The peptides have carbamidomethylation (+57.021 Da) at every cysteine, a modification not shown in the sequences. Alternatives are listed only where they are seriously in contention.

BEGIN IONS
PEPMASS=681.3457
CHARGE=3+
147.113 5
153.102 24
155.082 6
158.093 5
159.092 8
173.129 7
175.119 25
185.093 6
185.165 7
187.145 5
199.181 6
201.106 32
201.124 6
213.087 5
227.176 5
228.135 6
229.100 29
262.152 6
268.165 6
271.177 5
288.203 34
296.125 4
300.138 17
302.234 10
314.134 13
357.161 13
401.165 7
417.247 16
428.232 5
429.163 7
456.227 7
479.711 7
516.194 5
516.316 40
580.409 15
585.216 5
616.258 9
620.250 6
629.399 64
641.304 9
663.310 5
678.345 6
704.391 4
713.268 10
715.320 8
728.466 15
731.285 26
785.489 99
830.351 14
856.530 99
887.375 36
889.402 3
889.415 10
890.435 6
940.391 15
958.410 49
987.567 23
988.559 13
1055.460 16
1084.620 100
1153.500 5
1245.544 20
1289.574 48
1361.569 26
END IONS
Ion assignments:
175.119 → y1
288.203 → y2
417.247 → y3
516.316 → y4
629.399 → y5
728.466 → y6
785.489 → y7
856.530 → y8
987.567 → y9
1084.620 → y10
213.087 → b2
314.134 → b3
429.163 → b4
516.194 → b5
731.285 → b7
830.351 → b8
887.375 → b9
958.410 → b10
1055.460 → b11
158.093 → y1-NH3
271.177 → y2-NH3
296.125 → b3-H2O
585.216 → b6-H2O
713.268 → b7-H2O
185.093 → a2
401.165 → a4
201.106 → internal PM-CO
228.135 → internal QV
229.100 → internal PM
300.138 → internal APM
357.161 → internal GAPM
456.227 → internal PMAGV
616.258 → internal PTDSSQ
Call: DPTDSSQVGAPMAGVLVELR (99%)
Formula: C86H144N24O31S
Intensity explained: 73%
Backbone bonds with an ion: 17 of 19
Source protein: Pyruvate carboxylase (SMACR_05967, A0A8S8ZUM7)
Location: 1075-1094
Taxon: Sordaria macrospora
Precursor neutral mass: 2041.015 Da
Specificity: one end was not made by the enzyme
Order not shown by the fragments: D1-P2, S6-Q7

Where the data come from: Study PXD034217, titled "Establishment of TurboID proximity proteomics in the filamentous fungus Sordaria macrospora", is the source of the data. Species of origin: Sordaria macrospora. The sample: material: mycelium; medium: Sordaria Westergaard's medium with 50 nM biotin and 40 mg/L arginine; time: 4 days growth; treatment: biotin boost 10 µM, 30 min; extract: biotin affinity purification (Strep-Tactin). Protein digestion was performed with trypsin. Tandem mass spectra were obtained on Q Exactive HF. Fragments with a clear isotope pattern were recalculated as singly charged ions.